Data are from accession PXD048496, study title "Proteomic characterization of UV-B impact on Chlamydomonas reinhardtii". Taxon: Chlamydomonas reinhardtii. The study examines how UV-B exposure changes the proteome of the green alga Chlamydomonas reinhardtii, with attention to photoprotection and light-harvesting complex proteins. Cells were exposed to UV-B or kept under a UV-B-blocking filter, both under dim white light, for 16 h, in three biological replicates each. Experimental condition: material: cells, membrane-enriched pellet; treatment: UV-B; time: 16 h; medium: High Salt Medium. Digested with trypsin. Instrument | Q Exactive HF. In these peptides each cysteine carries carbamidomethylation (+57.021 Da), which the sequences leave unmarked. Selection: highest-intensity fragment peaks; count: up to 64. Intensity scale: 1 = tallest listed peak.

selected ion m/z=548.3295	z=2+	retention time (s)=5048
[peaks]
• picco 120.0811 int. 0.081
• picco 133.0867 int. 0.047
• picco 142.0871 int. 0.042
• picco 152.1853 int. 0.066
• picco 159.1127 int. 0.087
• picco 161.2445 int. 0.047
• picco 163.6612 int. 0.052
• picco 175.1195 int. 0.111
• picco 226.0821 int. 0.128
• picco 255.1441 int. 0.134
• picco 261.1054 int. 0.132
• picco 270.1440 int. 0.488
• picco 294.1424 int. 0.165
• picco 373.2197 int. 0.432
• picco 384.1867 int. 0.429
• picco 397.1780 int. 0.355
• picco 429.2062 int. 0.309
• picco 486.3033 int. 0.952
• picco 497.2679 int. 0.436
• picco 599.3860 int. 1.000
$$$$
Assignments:
| m/z | ion |
|---|---|
| 175.1195 | y1 +R |
| 373.2197 | y3 +TP |
| 486.3033 | y4 +L |
| 599.3860 | y5 +L |
| 142.0871 | b1 +[Formyl]-L |
| 270.1440 | b2 +Q |
| 384.1867 | b3 +N |
| 497.2679 | b4 +L |
| 255.1441 | y2-NH3 |
Best hit: [Formyl]-LQNLLLTPR [90%]
Chemical formula: C49H86N14O14; Monoisotopic mass: 1094.6448 Da; Share of listed intensity explained: 73%; Source protein: Glutamate dehydrogenase (CHLRE_05g232150v5, A0A2K3DS23); Measured neutral mass: 1094.644 Da; Order taken from the database: T7-P8